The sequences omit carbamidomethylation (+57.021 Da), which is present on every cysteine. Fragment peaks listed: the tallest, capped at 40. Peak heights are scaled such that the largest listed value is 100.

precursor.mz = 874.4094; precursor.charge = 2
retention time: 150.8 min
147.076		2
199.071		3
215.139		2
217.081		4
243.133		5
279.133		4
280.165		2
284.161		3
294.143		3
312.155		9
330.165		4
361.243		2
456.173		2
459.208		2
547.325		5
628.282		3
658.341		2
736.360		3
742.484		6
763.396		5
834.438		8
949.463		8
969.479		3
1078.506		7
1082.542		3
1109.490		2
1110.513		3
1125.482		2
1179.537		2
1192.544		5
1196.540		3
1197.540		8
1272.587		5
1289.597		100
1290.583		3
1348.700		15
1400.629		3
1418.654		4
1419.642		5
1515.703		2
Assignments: y3 (361.24), y4 (547.33), y6 (763.40), y7 (834.44), y8 (949.46), y9 (1078.51), y10 (1192.54), y11 (1289.60), y12 (1418.65), b2 (217.08), b3 (330.17), b4 (459.21), y11-NH3 (1272.59), y12-H2O (1400.63), b2-H2O (199.07), b3-H2O (312.16), int(TI) (215.14), int(IE) (243.13), int(PNED) (456.17)
Ranking:
  ESIEPNEDASEWTIK - 0.99
Modified residues: none
Chemical formula: C75H114N18O30
Error: +5.4 ppm
Intensity explained: 70%
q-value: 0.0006
Specificity: one end was not made by the enzyme
Order taken from the database: E1-S2, S10-E11, T13-K15

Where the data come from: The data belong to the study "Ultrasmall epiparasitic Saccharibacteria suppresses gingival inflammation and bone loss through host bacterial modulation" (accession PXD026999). Sample: Schaalia odontolytica. The study asks how association with the ultrasmall epibiont Saccharibacteria (TM7) changes its host bacterium Schaalia odontolytica XH001 and its ability to induce periodontal inflammation. Cell wall proteomes of XH001 cultures with and without the TM7 epibiont (5 biological replicates each) were compared by nanoLC-MS/MS. The protease used was trypsin. MS instrument: Orbitrap Fusion.